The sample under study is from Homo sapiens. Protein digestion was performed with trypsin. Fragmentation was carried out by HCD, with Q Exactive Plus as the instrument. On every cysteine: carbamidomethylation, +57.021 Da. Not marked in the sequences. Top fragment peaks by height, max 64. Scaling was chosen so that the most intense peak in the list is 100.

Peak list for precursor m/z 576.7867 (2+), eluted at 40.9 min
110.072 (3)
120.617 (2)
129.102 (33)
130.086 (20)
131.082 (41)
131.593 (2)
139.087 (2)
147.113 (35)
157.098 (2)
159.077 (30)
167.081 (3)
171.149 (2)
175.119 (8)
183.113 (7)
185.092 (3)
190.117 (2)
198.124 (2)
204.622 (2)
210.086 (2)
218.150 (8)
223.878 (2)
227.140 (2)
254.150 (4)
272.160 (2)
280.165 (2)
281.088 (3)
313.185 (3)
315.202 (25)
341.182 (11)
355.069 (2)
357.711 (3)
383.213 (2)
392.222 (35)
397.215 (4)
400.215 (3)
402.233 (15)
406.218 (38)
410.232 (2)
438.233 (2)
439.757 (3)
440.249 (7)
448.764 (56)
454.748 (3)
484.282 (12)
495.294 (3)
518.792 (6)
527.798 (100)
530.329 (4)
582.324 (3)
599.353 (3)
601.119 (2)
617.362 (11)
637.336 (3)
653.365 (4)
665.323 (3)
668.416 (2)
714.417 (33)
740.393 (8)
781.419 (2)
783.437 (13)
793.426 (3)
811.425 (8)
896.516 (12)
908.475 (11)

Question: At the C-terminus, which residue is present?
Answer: The residue is lysine (K).

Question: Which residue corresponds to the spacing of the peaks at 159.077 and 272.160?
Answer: Gap 113.083: leucine or isoleucine (L/I), residue mass 113.084.

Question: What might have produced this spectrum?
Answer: SALS(+79.97)PSKSPAK (0.99)

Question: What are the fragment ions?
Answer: 129.102 y1-H2O | 130.086 y1-NH3 | 131.082 a2 | 147.113 y1 | 157.098 int(PS-CO) | 159.077 b2 | 167.081 int(PS-H2O) | 185.092 int(PS) | 218.150 y2 | 254.150 b3-H2O | 272.160 b3 | 281.088 int(LS(+79.97)) | 313.185 int(PSK) | 315.202 y3 | 341.182 b4-H3PO4 | 357.711 y7++ | 392.222 y8-H3PO4++ | 402.233 y4 | 438.233 b5-H3PO4 | 448.764 y9-H3PO4++ | 454.748 b10-H3PO4++ | 484.282 y10-H3PO4++ | 527.798 prec-H3PO4++ | 530.329 y5 | 599.353 y6-H2O | 617.362 y6 | 653.365 b7-H3PO4 | 714.417 y7 | 740.393 b8-H3PO4 | 783.437 y8-H3PO4 | 896.516 y9-H3PO4 | 908.475 b10-H3PO4

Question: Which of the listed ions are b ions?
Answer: b2 and b3.